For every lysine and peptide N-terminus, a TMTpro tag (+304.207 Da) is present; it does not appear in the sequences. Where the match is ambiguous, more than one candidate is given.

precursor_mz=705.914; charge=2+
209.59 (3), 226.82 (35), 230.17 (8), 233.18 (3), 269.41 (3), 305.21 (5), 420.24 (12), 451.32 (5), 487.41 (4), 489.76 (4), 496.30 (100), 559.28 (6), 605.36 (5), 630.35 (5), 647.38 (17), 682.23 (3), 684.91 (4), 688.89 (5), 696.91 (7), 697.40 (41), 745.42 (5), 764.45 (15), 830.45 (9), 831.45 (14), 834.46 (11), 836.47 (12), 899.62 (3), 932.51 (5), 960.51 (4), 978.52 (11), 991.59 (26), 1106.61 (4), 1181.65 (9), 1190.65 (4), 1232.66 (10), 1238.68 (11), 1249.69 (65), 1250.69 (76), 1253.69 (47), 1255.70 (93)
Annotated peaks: 451.32 y1; 764.45 y4; 991.59 y6; 496.30 y6++; 420.24 b1; 647.38 b3; 960.51 b6; 630.35 b3-NH3; 932.51 a6; 696.91 precursor-H2O++; 697.40 precursor-NH3++; 305.21 cleaved tag
Likeliest peptide: DARPSEK
Posterior probability: 0.80

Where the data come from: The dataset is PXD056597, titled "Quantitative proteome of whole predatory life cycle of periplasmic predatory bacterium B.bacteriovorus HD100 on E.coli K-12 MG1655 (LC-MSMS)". Origin (species): Bdellovibrio bacteriovorus HD100. Proteins were proteolysed with trypsin. Spectra were acquired on Orbitrap Fusion Lumos.